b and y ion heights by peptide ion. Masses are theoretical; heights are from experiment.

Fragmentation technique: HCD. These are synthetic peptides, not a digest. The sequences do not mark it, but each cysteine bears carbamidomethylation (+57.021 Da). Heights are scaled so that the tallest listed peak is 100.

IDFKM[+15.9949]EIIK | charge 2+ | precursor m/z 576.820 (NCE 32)
147.113 87 y1
229.118 31 b2
260.197 47 y2
373.281 9 y3
389.231 9 y6^2
390.683 5 b6^2
462.765 100 y7^2
504.282 5 b4
520.278 52 y8^2
649.359 26 y5
777.454 22 y6
780.360 28 b6
893.444 32 b7
924.522 19 y7
1006.528 10 b8
1039.549 18 y8

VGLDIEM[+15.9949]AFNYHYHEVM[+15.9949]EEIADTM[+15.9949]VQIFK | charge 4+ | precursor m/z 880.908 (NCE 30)
147.113 47 y1
157.097 15 b2
294.181 49 y2
385.208 38 b4
407.265 11 y3
441.741 10 y7^2
498.292 14 b5
535.324 18 y4
634.392 21 y5
737.656 14 b18^3
780.670 65 b19^3
781.428 15 y6
882.475 53 y7
997.502 82 y8
1041.458 17 b17^2
1068.539 100 y9
1105.980 21 b18^2
1106.519 52 b10
1170.501 76 b19^2
1181.623 44 y10

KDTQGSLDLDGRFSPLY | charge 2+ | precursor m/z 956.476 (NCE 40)
182.081 15 y1
244.129 36 b2
295.165 13 y2
345.177 15 b3
392.218 29 y3
473.235 4 b4
479.250 7 y4
530.257 3 b5
617.289 4 b6
648.335 3 y11^2
730.373 3 b7
782.420 3 y6
839.441 100 y7
845.400 6 b8
954.468 14 y8
1067.552 32 y9
1073.511 3 b10
1182.579 21 y10
1295.663 9 y11
1382.695 4 y12
1439.717 10 y13

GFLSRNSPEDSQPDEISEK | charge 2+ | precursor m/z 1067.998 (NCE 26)
147.113 10 y1
276.155 10 y2
363.187 43 y3
476.271 24 y4
561.314 6 b5
605.314 40 y5
675.357 5 b6
720.341 3 y6
762.389 21 b7
765.845 3 b14^2
817.394 77 y7
830.366 12 b15^2
865.895 3 y15^2
886.908 9 b16^2
909.411 5 y16^2
930.424 4 b17^2
945.452 5 y8
965.953 5 y17^2
988.485 17 b9
994.945 10 b18^2
1032.484 82 y9
1039.487 2 y18^2
1103.512 100 b10
1147.511 11 y10
1190.544 12 b11
1318.602 83 b12
1373.607 14 y12
1460.639 3 y13
1530.682 32 b14
1574.682 4 y14
1659.724 16 b15
1772.809 23 b16
1859.841 6 b17
1988.883 4 b18

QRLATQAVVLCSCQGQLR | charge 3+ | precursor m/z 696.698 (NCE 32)
175.119 31 y1
288.203 19 y2
349.701 16 b6^2
381.190 3 y6^2
385.219 74 b7^2
398.251 3 b3
416.262 7 y3
434.754 54 b8^2
469.288 4 b4
473.283 40 y4
484.288 22 b9^2
504.721 14 y8^2
561.263 7 y9^2
570.336 6 b5
601.342 25 y5
664.361 8 b12^2
698.394 22 b6
761.372 35 y6
769.432 87 b7
845.922 3 y15^2
848.404 78 y7
868.500 89 b8
902.464 4 y16^2
967.568 61 b9
1008.435 100 y8
1080.652 21 b10
1121.519 65 y9
1220.587 31 y10

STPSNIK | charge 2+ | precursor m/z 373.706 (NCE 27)
147.113 8 y1
189.087 26 b2
260.197 4 y2
279.666 68 y5^2
330.190 3 y6^2
374.240 18 y3
461.272 24 y4
558.325 100 y5

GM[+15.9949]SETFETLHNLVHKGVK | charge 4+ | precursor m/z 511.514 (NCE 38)
147.113 70 y1
205.064 62 b2
246.181 16 y2
284.682 11 y5^2
292.096 14 b3
303.203 100 y3
344.542 14 y9^3
431.298 78 y4
447.780 4 y8^2
516.309 94 y9^2
568.357 99 y5
572.851 20 y10^2
623.375 46 y11^2
667.425 40 y6
687.896 42 y12^2
761.430 32 y13^2
780.509 32 y7
811.954 23 y14^2
894.552 77 y8
1031.611 35 y9
1144.695 10 y10

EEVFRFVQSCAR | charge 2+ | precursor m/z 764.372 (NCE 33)
175.119 60 y1
259.092 63 b2
358.161 22 b3
493.219 22 y4
585.795 10 y9^2
621.277 38 y5
635.330 100 y10^2
661.330 17 b5
699.851 65 y11^2
720.346 43 y6
808.399 7 b6
867.414 76 y7
907.467 18 b7
1035.526 19 b8
1122.558 10 b9
1353.626 10 b11

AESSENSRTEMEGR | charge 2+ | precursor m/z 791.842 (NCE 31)
175.119 16 y1
201.087 11 b2
232.140 67 y2
361.183 3 y3
492.223 27 y4
540.249 35 y9^2
604.770 3 y10^2
691.802 100 y12^2
722.314 15 y6
861.370 12 b8
1091.460 21 b10
1351.543 44 b12
1408.564 7 b13

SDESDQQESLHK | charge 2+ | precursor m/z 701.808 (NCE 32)
147.113 33 y1
203.066 100 b2
284.172 64 y2
332.109 56 b3
397.256 14 y3
419.141 13 b4
435.227 7 y7^2
484.288 42 y4
492.741 5 y8^2
534.168 14 b5
536.257 23 y9^2
600.778 27 y10^2
613.330 45 y5
658.292 9 y11^2
662.226 9 b6
741.389 47 y6
790.285 9 b7
869.448 36 y7
919.328 5 b8
984.474 56 y8
1071.506 69 y9
1200.549 21 y10
1256.503 10 b11

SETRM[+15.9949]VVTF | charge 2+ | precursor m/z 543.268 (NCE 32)
166.086 77 y1
217.082 17 b2
237.619 1 b4^2
267.134 100 y2
311.137 17 b5^2
318.130 1 b3
360.671 19 b6^2
366.202 1 y3
410.205 3 b7^2
460.729 16 b8^2
474.231 5 b4
621.266 20 b5
720.334 68 b6
768.407 1 y6
819.403 88 b7
869.455 7 y7
920.451 22 b8

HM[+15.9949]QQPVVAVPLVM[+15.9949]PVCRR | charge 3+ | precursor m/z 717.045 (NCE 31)
175.119 13 y1
285.102 65 b2
344.190 3 y5^2
369.174 3 b6^2
413.160 13 b3
418.708 14 b7^2
454.226 9 b8^2
503.761 2 b9^2
541.219 38 b4
572.310 12 y9^2
657.363 12 y11^2
687.372 9 y5
706.897 9 y12^2
737.340 8 b6
756.431 6 y13^2
804.957 100 y14^2
836.408 6 b7
868.987 21 y15^2
907.445 11 b8
933.016 47 y16^2
1006.514 22 b9
1006.534 22 y17^2
1143.613 6 y9

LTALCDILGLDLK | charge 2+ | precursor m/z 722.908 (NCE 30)
147.113 13 y1
215.139 27 b2
260.197 20 y2
286.176 27 b3
375.224 21 y3
399.260 7 b4
488.308 6 y4
523.781 11 y9^2
545.329 48 y5
580.323 15 y10^2
658.413 42 y6
666.366 4 y12^2
674.318 7 b6
771.497 22 y7
886.524 46 y8
1046.555 100 y9
1159.639 38 y10
1230.676 50 y11
1331.724 6 y12